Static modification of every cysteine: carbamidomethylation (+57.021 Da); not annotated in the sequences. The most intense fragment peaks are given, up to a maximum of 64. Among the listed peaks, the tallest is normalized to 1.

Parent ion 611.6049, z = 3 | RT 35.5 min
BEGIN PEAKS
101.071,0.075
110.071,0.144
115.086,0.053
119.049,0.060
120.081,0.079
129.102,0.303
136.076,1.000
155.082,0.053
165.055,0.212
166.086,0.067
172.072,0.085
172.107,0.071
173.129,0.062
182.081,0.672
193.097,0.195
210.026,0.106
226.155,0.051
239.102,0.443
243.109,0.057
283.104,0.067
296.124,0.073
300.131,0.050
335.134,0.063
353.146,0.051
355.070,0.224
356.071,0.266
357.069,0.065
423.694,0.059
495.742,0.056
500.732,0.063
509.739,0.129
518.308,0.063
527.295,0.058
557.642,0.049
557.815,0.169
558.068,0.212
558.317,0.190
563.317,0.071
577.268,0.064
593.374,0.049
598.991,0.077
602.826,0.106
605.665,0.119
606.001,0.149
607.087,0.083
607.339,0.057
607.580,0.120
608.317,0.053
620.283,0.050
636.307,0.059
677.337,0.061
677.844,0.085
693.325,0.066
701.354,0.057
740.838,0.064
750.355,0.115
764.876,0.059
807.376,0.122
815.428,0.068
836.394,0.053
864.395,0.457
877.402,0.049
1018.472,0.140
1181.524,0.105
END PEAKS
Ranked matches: {"SSR[Dimethyl]GGYGGGGPGYGNQGGGY": 0.80, "none of these": 0.20}
Observed mass: 1831.793 Da
Fragment ions: 136.076 imm Y, 182.081 y1, 864.395 b10, 239.102 y2, 1018.472 b12, 509.739 b12(2+), 807.376 b9, 750.355 b8, 1181.524 b13, 172.072 int. GN, 101.071 imm Q, 296.124 y3, 693.325 b7, 740.838 b16(2+), 500.732 b12-H2O(2+), 335.134 y4-H2O, 423.694 b10-H2O(2+), 636.307 b6, 243.109 int. NQ, 608.317 a6, 155.082 int. GP, 353.146 y4, 300.131 int. GNQ

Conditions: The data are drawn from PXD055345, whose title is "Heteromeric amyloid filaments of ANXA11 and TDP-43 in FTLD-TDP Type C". Source species: Homo sapiens. Peptides were produced with chymotrypsin as the protease. MS2 spectra: HCD, acquired on Q Exactive Plus.